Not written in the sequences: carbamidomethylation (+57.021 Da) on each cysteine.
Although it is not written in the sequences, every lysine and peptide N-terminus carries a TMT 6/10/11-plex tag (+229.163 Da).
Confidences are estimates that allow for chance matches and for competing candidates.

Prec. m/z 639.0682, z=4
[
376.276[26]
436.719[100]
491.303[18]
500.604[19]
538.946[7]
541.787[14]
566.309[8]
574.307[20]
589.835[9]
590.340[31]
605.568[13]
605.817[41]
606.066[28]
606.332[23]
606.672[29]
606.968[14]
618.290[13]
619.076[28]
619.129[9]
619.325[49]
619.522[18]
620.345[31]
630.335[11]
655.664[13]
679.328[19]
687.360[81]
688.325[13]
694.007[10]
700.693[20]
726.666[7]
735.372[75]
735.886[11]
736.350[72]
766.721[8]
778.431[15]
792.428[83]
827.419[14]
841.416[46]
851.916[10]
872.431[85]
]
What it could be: {"GS[Phospho]IQRTNYQNPIHDEDK": "strong", "GSIQRT[Phospho]NYQNPIHDEDK": "very weak"}
The doubt is over which residue is modified.
Calculated mass: 2552.2426 Da | Precursor error: +0.4 ppm | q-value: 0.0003 | Source protein: Alpha/beta-hydrolase, putative (PF3D7_1328500, A0A5K1K859) | Species: Plasmodium falciparum | Measured neutral mass: 2552.244 Da | Order not fixed by the main ion series: G1-S2, I3-R5, T6-Q9, P11-I12
Peak assignments (first sequence):
[
376.276[26] [y1]
436.719[100] [y5²⁺]
491.303[18] [y2]
500.604[19] [unknown]
538.946[7] [unknown]
541.787[14] [y7²⁺]
566.309[8] [b8-H3PO4²⁺]
574.307[20] [unknown]
589.835[9] [unknown]
590.340[31] [unknown]
605.568[13] [unknown]
605.817[41] [unknown]
606.066[28] [unknown]
606.332[23] [unknown]
606.672[29] [unknown]
606.968[14] [b13³⁺]
618.290[13] [unknown]
619.076[28] [unknown]
619.129[9] [unknown]
619.325[49] [unknown]
619.522[18] [unknown]
620.345[31] [y3]
630.335[11] [b9-H3PO4²⁺]
655.664[13] [unknown]
679.328[19] [b9²⁺]
687.360[81] [b10-H3PO4²⁺]
688.325[13] [b15³⁺]
694.007[10] [unknown]
700.693[20] [y15³⁺]
726.666[7] [b16³⁺]
735.372[75] [y4]
735.886[11] [b11-H3PO4²⁺]
736.350[72] [b10²⁺]
766.721[8] [unknown]
778.431[15] [unknown]
792.428[83] [b12-H3PO4²⁺]
827.419[14] [unknown]
841.416[46] [b12²⁺]
851.916[10] [y12²⁺]
872.431[85] [y5]
]

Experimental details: Derived from Plasmodium falciparum 3D7. The study examines the role of the calcium-dependent phosphatase PP7 in asexual blood-stage Plasmodium falciparum using a rapamycin-inducible DiCre gene disruption line. Schizonts from vehicle (DMSO) and rapamycin-treated PP7-HA:loxP parasites (five replicates each) were pooled into one TMT10plex set for phosphoproteomics, so each run mixes both conditions. Recorded for this sample: strain: 3D7 DiCre PP7-HA:loxP; material: schizonts (saponin-lysed parasite pellet); medium: RPMI 1640 with Albumax II in human erythrocytes; extract: SMOAC phosphopeptide enrichment, basic reversed-phase fractionation; tmt channels: vehicle (DMSO) vs rapamycin-induced PP7 disruption, 5 each; fraction: fraction 4. The protease used was trypsin. Instrument = Orbitrap Eclipse; fragmentation = CID.